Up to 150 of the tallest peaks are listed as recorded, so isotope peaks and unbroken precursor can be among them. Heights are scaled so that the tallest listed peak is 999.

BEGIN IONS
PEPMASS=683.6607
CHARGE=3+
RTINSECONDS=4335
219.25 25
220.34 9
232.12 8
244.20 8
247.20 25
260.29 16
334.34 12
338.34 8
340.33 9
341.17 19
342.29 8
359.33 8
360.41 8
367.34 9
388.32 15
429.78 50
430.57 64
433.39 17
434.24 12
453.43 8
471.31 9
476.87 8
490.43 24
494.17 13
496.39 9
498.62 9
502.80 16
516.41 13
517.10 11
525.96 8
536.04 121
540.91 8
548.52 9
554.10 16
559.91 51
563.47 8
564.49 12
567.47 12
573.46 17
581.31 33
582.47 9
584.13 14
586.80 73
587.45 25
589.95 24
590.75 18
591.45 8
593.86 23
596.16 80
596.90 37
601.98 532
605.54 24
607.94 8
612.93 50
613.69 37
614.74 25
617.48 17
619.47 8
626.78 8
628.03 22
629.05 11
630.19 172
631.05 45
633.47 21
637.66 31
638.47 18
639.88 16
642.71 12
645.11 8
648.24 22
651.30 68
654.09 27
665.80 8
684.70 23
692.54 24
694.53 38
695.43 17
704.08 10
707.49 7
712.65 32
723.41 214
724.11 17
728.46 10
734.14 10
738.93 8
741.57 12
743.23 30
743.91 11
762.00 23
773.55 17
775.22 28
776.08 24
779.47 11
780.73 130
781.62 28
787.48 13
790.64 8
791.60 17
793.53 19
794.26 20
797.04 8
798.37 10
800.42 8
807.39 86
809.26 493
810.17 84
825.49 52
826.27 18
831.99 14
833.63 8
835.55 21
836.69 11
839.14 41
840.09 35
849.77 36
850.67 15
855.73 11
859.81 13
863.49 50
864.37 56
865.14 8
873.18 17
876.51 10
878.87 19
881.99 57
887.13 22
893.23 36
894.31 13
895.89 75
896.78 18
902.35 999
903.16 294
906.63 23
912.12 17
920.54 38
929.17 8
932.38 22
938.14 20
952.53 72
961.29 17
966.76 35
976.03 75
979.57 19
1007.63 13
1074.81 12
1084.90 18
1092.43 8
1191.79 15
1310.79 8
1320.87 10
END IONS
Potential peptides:
  VFWGDGESTPDERVAVER | 99%
Modified residues: none; Monoisotopic mass: 2047.9599 Da; Mass error: +0.2 ppm; Matched intensity: 43%; Backbone bonds with an ion: 8 of 17; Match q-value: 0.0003; Order not fixed by the main ion series: V1-F2, D5-G6, S8-T9, P10-D11, E12-E17
Fragment assignments:
902.35	y16^2
601.98	y16^3
809.26	y15^2
630.19	y11^2
780.73	y14^2
536.04	y9^2
596.16	b11^2
694.53	y12^2
247.20	b2
938.14	b17^2

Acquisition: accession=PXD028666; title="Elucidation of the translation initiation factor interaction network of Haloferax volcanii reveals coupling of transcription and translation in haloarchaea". Sample: Haloferax volcanii. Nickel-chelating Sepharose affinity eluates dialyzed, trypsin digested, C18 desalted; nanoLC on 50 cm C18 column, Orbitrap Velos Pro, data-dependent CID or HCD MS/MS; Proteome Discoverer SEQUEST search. The sample: material: cytoplasmic extract, nickel affinity eluate; extract: His6-tag co-affinity isolation, tryptic digest. The proteins were cleaved with trypsin. The measurements used LTQ Orbitrap Velos as the mass spectrometer and CID for fragmentation. Low-resolution MS/MS; allow 0.5 m/z on fragment masses.